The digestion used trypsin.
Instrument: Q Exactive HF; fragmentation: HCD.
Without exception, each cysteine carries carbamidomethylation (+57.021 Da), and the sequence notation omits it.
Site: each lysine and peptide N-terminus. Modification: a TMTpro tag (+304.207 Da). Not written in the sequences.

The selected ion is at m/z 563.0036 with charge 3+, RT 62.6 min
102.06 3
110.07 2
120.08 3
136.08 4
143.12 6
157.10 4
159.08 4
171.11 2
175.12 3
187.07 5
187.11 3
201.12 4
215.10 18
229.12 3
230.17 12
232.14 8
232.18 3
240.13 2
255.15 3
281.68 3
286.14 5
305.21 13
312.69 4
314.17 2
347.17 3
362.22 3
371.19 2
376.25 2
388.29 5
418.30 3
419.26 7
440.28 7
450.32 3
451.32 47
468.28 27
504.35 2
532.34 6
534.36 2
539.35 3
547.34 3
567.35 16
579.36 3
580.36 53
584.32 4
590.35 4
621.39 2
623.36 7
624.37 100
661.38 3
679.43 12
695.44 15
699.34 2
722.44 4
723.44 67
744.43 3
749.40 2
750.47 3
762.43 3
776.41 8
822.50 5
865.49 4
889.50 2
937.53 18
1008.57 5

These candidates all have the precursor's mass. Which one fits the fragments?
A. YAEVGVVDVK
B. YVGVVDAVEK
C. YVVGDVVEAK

B; YVGVVDAVEK. The matched b and y ions number 2 for A, 12 for B and 6 for C.

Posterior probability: 0.99
Annotated peaks: 451.32 (y1 +K) | 580.36 (y2 +E) | 679.43 (y3 +V) | 750.47 (y4 +A) | 865.49 (y5 +D) | 468.28 (b1 +Y) | 567.35 (b2 +V) | 624.37 (b3 +G) | 723.44 (b4 +V) | 822.50 (b5 +V) | 937.53 (b6 +D) | 1008.57 (b7 +A) | 281.68 (y2-H2O++) | 440.28 (a1) | 539.35 (a2) | 695.44 (a4) | 143.12 (int. AV-CO) | 157.10 (int. VG) | 159.08 (int. DA-CO) | 171.11 (int. AV) | 187.07 (int. DA) | 187.11 (int. VD-CO) | 201.12 (int. VE-CO) | 215.10 (int. VD) | 229.12 (int. VE) | 286.14 (int. VDA) | 314.17 (int. VVD) | 371.19 (int. GVVD) | 102.06 (imm(E)) | 136.08 (imm(Y)) | 305.21 (intact tag)